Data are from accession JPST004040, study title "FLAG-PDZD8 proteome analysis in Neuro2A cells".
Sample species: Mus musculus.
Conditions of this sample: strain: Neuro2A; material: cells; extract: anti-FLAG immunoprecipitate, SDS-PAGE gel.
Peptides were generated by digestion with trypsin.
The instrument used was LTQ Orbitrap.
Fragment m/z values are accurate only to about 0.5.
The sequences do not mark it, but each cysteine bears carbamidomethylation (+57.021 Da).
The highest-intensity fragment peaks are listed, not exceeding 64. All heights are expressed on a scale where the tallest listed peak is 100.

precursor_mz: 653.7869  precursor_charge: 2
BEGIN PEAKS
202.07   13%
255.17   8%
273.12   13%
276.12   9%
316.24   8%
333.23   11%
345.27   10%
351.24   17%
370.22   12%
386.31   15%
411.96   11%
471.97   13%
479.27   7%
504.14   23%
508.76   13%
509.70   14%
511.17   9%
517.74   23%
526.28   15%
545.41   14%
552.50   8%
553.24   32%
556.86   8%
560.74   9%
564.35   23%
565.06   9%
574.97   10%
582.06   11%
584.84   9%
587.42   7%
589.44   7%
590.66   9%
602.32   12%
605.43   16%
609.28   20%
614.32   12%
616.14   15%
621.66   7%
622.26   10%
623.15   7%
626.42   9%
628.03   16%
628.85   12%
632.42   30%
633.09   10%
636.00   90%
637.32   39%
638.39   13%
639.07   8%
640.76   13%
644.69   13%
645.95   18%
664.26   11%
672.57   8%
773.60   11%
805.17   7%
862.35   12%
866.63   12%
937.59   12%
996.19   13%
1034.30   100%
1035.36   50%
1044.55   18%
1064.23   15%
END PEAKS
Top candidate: NSAPASM(ox)SPDGTR
Estimated probability: 99%
Close rivals: none close
Modified residues: oxidation on M7 | Molecular formula: C50H83N17O22S | Calculated monoisotopic mass: 1305.5619 Da | Precursor mass error: -2.1 ppm | Organism: Mus musculus | Order taken from the database: N1-S2, A5-M7, P9-D10, T12-R13
Fragment ions: 276.12 is y2, 333.23 is y3, 545.41 is y5, 632.42 is y6, 937.59 is y9, 1034.30 is y10, 517.74 is y10++, 553.24 is y11++, 202.07 is b2, 273.12 is b3, 370.22 is b4, 316.24 is y3-NH3, 614.32 is y6-H2O, 255.17 is b3-H2O, 511.17 is b6-NH3, 644.69 is parent-H2O++, 1035.36 is y10 M+1